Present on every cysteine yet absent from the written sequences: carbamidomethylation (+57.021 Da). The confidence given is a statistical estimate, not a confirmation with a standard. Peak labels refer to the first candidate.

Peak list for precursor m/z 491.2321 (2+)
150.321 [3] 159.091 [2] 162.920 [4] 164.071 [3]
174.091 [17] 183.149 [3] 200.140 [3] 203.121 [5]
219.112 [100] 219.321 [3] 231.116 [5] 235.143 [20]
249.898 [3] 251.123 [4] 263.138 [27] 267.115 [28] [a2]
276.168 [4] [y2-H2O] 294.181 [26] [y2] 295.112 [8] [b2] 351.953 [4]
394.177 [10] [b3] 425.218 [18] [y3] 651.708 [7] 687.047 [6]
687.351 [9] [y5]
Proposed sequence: YMVYMFK
Match confidence: almost certain
Share of listed intensity explained: 32%
Backbone bonds with an ion: 4 of 6
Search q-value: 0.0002
Stretches of unproven order: Y1-M2, F6-K7

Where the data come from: Sample details: organism: Carassius carassius. Protease: trypsin. The mass spectrometer was Q Exactive.